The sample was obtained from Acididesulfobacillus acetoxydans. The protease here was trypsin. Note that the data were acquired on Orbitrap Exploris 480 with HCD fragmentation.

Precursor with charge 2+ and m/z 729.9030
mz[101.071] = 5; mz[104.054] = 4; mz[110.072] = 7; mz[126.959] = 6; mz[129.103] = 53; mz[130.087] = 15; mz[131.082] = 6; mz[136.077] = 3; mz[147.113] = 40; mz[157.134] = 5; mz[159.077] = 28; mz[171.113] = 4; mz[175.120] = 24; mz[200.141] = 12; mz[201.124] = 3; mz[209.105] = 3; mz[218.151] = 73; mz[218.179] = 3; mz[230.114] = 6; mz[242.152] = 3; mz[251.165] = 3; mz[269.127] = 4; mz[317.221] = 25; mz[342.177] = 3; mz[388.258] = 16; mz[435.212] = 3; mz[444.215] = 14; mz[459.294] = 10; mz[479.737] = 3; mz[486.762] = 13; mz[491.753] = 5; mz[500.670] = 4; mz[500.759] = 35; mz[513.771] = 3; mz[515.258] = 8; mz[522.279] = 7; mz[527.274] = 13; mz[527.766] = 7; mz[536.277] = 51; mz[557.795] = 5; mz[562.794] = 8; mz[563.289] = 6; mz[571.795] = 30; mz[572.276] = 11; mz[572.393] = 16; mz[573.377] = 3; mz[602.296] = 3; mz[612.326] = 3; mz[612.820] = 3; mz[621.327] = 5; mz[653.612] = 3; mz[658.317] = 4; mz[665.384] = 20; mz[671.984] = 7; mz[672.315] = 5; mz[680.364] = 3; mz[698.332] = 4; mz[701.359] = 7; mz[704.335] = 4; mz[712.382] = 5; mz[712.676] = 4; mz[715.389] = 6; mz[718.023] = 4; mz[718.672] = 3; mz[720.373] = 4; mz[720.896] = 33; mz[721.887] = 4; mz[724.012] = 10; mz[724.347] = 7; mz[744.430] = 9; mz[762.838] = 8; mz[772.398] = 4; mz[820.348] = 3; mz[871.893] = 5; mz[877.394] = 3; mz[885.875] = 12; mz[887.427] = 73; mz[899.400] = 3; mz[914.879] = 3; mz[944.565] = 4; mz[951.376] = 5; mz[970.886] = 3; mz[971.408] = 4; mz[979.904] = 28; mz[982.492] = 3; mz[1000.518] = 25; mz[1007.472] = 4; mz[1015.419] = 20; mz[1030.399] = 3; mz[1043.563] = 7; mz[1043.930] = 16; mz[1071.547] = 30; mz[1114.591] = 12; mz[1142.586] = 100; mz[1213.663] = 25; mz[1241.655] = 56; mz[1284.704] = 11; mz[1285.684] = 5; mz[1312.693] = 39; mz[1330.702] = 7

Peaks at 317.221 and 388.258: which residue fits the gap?
The separation is 71.037, consistent with alanine (A) at residue mass 71.037.

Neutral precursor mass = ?
Result 1457.791 Da; calc: (m/z − 1.00728) × 2.

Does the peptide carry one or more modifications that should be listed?
The answer is no.

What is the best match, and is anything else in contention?
ERTQSLGDIAAVAK
Est. probability: 0.99

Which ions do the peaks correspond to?
101.071 → Imm-Q
129.103 → y1-H2O
130.087 → y1-NH3
147.113 → y1
171.113 → int LG
200.141 → y2-H2O
201.124 → y2-NH3
218.151 → y2
230.114 → int TQ
242.152 → int AAV
269.127 → b2-NH3
317.221 → y3
388.258 → y4
435.212 → b8-H2O++
444.215 → b8++
459.294 → y5
491.753 → b9-H2O++
500.759 → b9++
515.258 → b4
527.274 → b10-H2O++
527.766 → b10-NH3++
536.277 → b10++
562.794 → b11-H2O++
563.289 → b11-NH3++
571.795 → b11++
602.296 → b5
612.326 → b12-H2O++
612.820 → b12-NH3++
621.327 → b12++
665.384 → y13++
720.896 → precursor-H2O++
744.430 → y8
772.398 → b7
887.427 → b8
982.492 → b9-H2O
1000.518 → b9
1071.547 → b10
1114.591 → a11
1142.586 → b11
1213.663 → a12
1241.655 → b12
1284.704 → a13
1312.693 → b13

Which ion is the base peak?
m/z 1142.586: b11, the first 11 residues (ERTQSLGDIAA), charge 1+.

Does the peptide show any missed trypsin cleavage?
1, on the C-terminal side of R2.